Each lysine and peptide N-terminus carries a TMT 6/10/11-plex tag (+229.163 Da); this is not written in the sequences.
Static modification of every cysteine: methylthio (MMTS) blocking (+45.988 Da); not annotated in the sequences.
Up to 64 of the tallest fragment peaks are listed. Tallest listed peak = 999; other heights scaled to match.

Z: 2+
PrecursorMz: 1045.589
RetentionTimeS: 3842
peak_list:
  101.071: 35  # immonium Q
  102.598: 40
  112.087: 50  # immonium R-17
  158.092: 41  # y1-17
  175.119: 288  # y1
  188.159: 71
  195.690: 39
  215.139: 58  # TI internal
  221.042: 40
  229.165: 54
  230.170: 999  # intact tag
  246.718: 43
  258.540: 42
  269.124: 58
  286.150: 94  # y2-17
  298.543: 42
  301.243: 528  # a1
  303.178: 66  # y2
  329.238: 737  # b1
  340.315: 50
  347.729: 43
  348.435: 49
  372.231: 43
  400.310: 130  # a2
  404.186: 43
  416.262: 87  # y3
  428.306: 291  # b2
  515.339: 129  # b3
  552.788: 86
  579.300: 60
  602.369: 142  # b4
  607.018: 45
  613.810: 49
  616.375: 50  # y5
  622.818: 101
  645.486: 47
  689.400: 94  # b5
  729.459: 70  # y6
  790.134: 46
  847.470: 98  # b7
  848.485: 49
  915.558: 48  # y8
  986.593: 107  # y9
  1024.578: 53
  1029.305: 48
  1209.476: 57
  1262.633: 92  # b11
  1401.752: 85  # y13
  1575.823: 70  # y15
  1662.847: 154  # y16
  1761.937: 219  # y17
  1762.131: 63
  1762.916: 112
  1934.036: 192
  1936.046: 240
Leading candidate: VVSSSGTQEASVLVTIQR
Confidence: 99%
Intensity explained: 71% | Bond coverage: 14 of 17 | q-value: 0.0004 | From protein: Basement membrane-specific heparan sulfate proteoglycan core protein (HSPG2, G1TN89) | Organism: Oryctolagus cuniculus | Measured neutral mass: 2089.163 Da

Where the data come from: This sample is of Oryctolagus cuniculus origin. The sample: strain: New Zealand White; material: left ventricular myocardium; tmt channels: daunorubicin-treated and saline control, 3 animals each. Protease: trypsin. Run on Q Exactive, fragmented with HCD.